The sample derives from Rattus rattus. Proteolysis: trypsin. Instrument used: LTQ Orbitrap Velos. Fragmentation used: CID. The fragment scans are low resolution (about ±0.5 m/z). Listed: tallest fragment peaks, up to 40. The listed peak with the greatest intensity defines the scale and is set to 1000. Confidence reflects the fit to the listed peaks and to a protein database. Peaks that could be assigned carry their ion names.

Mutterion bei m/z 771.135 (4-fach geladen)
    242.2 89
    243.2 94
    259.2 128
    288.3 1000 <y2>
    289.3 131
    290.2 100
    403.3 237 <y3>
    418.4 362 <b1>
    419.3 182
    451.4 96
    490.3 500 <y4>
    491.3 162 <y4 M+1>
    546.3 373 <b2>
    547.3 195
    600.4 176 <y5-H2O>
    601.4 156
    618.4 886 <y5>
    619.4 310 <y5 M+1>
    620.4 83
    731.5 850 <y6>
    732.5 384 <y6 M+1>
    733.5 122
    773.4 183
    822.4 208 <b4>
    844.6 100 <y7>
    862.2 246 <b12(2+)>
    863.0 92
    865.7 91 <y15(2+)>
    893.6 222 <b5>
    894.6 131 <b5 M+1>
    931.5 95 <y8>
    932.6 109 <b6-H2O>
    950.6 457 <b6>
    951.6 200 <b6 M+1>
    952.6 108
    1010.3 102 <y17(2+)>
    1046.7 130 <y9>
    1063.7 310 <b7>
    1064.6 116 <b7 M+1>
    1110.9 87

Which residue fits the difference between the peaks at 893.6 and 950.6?
A gap of 57.0 fits glycine (G), residue mass 57.0.

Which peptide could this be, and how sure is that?
(+304.21)-LQM(+15.99)EAGLC(+57.02)EEQLNQADSLLQSDIR, almost certain, 99%